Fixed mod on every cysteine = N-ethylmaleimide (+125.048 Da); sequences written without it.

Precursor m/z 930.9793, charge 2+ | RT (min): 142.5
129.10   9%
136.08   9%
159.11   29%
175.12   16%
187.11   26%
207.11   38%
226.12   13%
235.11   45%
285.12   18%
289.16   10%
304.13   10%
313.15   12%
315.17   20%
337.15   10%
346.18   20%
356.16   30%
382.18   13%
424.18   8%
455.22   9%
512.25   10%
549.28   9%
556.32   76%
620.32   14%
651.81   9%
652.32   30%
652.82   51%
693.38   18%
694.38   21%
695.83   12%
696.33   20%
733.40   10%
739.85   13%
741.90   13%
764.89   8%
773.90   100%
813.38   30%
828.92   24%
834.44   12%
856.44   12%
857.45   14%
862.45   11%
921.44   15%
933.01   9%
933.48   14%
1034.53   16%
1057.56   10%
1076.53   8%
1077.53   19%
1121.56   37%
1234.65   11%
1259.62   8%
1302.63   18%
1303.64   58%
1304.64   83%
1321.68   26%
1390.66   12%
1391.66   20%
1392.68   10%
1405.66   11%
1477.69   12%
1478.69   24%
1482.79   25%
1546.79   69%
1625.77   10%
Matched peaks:
  175.12 y1
  289.16 y2
  549.28 y4
  620.32 y5
  733.40 y6
  862.45 y7
  933.48 y8
  1034.53 y9
  1121.56 y10
  1234.65 y11
  1321.68 y12
  1546.79 y15
  773.90 y15++
  187.11 b2
  315.17 b3
  1057.56 y10-CH4SO
  1482.79 y15-CH4SO
  741.90 y15-CH4SO++
  764.89 y15-H2O++
  828.92 y16-H2O++
  159.11 a2
  226.12 internal-QP
  313.15 internal-PGAS
Sequences that fit:
  SVQPGASLSTAELAM(+15.99)LNR [almost certain]
PTMs: oxidation on M15 | Formula: C77H133N23O28S | Calculated monoisotopic mass: 1859.9411 Da | Share of listed intensity explained: 38% | Cleavages seen: 13 of 17 | Source protein: Kinesin-like protein costa (cos, O16844) | Observed mass: 1859.944 Da | Order not shown by the fragments: S1-V2, P4-A6, M15-L16
Probably co-isolated: SFFSSPEGYYHPLGGGR/2 at m/z 929.43, with b2 235.11, y4 346.18, b3 382.18, y6 556.32, y7 693.38, y8 856.44, y10 1076.53, y12 1302.63

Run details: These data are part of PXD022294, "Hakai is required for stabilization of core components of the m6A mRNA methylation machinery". Sample organism: Drosophila melanogaster. Recorded for this sample: strain: S2R+; material: cells; genotype: control knockdown (lacZ dsRNA). Digestion protease: trypsin. Instrument: Q Exactive Plus, HCD.